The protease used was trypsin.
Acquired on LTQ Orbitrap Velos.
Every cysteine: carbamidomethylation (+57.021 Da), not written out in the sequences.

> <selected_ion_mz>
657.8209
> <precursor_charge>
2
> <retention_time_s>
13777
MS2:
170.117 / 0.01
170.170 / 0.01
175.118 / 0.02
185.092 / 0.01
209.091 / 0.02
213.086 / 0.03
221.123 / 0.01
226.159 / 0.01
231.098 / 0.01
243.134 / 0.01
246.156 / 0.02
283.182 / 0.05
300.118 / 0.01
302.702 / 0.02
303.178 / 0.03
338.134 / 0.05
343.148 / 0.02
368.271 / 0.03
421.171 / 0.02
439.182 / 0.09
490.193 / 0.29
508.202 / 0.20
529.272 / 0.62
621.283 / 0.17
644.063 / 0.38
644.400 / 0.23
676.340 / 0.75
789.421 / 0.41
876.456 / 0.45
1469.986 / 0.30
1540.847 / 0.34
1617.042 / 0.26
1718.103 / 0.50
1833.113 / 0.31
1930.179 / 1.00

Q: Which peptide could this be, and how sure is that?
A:
- (pyro)-QPETSLFPEAGR (prob. 99%)

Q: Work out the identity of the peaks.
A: 175.12 is y1, 303.18 is y3, 529.27 is y5, 676.34 is y6, 789.42 is y7, 876.46 is y8, 209.09 is b2, 338.13 is b3, 439.18 is b4, 421.17 is b4-H2O, 508.20 is b5-H2O, 621.28 is b6-H2O, 213.09 is int ET-H2O, 231.10 is int ET

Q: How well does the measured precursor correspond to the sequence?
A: theoretical_mz=657.8199; error=+1.6 ppm.

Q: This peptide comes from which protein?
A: CBS domain-containing protein (LOC112283375, A0A7I4BY20), residues 150 to 161 (other genes whose proteins hold it: 2).

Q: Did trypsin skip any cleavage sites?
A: Count: 0.

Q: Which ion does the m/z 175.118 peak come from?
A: At m/z 175.118: y1, corresponding to the last residue (R), charge 1+.